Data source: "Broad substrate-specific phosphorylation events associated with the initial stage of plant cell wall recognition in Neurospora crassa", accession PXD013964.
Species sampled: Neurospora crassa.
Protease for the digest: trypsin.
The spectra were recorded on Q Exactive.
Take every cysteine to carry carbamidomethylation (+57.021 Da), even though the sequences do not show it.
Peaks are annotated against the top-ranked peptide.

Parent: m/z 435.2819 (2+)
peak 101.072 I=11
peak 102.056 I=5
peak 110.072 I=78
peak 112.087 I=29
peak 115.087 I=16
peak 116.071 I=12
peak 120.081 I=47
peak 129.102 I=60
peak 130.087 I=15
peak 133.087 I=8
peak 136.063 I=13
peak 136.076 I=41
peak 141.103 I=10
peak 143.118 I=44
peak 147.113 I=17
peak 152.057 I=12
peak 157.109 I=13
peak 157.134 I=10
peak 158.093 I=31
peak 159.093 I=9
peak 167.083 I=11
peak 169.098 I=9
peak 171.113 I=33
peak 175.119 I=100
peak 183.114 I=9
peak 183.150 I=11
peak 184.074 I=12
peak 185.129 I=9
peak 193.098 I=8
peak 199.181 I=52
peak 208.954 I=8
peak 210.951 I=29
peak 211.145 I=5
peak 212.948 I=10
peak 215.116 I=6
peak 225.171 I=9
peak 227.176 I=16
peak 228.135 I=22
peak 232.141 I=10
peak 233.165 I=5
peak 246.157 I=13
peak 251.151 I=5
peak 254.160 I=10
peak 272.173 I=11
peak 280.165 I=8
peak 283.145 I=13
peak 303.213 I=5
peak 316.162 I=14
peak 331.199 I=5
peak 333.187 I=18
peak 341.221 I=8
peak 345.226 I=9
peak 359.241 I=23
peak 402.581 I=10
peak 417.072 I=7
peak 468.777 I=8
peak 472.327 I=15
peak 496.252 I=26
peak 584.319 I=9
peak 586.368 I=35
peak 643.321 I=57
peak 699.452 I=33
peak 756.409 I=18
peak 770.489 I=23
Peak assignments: 175.119 [y1], 143.118 [a2], 586.368 [y5], 699.452 [y6], 171.113 [b2], 158.093 [y1-NH3], 112.087 [R-NH3 immonium], 359.241 [y3], 770.489 [y7], 472.327 [y4], 157.109 [y1-H2O], 246.157 [y2], 341.221 [internal-LNI]
Best match: VALNILAR
Confidence: 0.99
Modified residues: none
Elemental formula: C39H72N12O10
Theoretical neutral mass: 868.5494 Da
Bonds covered: 7 of 7
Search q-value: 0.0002
Precursor neutral mass: 868.549 Da
Order not fixed by the main ion series: none